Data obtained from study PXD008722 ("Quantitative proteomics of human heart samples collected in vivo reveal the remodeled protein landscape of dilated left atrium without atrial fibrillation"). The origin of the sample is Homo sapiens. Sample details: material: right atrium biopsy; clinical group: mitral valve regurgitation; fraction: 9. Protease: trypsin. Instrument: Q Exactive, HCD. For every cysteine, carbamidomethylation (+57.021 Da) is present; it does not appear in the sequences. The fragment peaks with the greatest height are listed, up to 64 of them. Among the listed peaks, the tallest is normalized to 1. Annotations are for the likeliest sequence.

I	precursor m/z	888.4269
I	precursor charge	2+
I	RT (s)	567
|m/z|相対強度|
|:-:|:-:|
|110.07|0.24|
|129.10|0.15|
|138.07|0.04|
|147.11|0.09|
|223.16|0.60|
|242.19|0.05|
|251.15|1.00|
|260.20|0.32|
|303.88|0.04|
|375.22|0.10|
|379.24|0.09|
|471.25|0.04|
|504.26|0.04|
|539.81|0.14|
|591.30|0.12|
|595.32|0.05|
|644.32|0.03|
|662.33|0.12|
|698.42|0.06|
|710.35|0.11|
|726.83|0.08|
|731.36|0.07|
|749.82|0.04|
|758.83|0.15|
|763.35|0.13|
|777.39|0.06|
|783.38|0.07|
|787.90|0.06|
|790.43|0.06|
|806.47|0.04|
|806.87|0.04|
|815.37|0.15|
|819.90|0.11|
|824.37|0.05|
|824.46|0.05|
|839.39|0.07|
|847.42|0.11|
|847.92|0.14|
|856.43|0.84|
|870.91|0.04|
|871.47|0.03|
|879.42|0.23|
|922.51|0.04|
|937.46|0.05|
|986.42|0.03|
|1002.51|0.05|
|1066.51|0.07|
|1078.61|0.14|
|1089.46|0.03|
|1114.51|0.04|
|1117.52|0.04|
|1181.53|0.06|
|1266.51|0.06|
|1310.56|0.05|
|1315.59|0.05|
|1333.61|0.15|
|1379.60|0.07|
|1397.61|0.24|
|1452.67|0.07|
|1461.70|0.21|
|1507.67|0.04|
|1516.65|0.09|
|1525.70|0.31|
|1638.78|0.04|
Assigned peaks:
- 147.11: y1 +K
- 260.20: y2 +L
- 375.22: y3 +D
- 504.26: y4 +E
- 591.30: y5 +S
- 662.33: y6 +A
- 790.43: y7 +K
- 937.46: y8 +M[Oxidation]
- 1066.51: y9 +E
- 1181.53: y10 +D
- 1310.56: y11 +E
- 1397.61: y12 +S
- 1525.70: y13 +K
- 763.35: y13²⁺
- 1638.78: y14 +L
- 819.90: y14²⁺
- 251.15: b2 +HL
- 379.24: b3 +K
- 595.32: b5 +SE
- 710.35: b6 +D
- 839.39: b7 +E
- 986.42: b8 +M[Oxidation]
- 1114.51: b9 +K
- 1516.65: b13
- 758.83: b13²⁺
- 815.37: b14²⁺ +L
- 129.10: y1-H2O
- 242.19: y2-H2O
- 644.32: y6-H2O
- 1002.51: y9-CH4SO
- 1333.61: y12-CH4SO
- 1379.60: y12-H2O
- 1461.70: y13-CH4SO
- 731.36: y13-CH4SO²⁺
- 787.90: y14-CH4SO²⁺
- 1452.67: b13-CH4SO
- 749.82: b13-H2O²⁺
- 806.87: b14-NH3²⁺
- 223.16: a2
- 856.43: prec-CH4SO²⁺
- 879.42: prec-H2O²⁺
- 110.07: H immonium
Peptide call: HLKSEDEM[Oxidation]KASEDLK
Assignment confidence: 99%
PTMs: oxidation on M8
Theoretical neutral mass: 1774.8407 Da
Mass error: -0.8 ppm
Bond coverage: 14 of 14
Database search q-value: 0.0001